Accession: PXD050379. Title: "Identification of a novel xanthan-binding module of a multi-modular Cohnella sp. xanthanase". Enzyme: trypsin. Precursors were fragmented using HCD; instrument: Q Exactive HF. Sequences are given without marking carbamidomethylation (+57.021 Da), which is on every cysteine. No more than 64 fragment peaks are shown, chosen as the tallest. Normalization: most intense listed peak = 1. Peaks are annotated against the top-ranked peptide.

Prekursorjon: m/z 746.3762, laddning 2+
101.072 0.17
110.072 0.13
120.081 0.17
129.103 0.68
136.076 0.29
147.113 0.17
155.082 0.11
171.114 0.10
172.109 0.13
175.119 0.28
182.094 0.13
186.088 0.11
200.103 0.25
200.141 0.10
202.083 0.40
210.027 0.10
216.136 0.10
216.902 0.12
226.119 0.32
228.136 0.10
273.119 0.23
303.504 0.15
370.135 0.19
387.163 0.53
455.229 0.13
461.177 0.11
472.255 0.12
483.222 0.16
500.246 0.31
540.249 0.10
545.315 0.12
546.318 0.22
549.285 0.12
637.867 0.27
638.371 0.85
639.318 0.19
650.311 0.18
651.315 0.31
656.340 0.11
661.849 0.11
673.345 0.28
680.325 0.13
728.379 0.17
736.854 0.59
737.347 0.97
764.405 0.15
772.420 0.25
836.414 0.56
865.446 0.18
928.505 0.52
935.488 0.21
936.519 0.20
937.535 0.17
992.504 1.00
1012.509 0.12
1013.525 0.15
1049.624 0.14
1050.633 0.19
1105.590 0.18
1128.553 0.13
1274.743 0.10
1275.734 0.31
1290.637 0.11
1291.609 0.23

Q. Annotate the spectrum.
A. y1 +R (175.119), y5 (549.285), y6 +M (680.325), y7 +G (737.347), y8 +V (836.414), y9 +V (935.488), y10 +G (992.504), y11 +I (1105.590), b2 +SN (202.083), b3 +A (273.119), b4 +N (387.163), b5 +I (500.246), b7 +GV (656.340), y7-CH4SO (673.345), y8-CH4SO (772.420), y10-CH4SO (928.505), b4-NH3 (370.135), b5-NH3 (483.222), b6-NH3 (540.249), b7-NH3 (639.318), a5 (472.255)

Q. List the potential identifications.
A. SNANIGVVGMAVM(+15.99)GR (prob. 95%)

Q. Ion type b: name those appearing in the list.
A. b2, b3, b4, b5 and b7.

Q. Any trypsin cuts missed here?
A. No.

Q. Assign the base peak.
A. Ion: y10. m/z: 992.504. Corresponds to the last 10 residues (GVVGMAVMGR), charge 1+.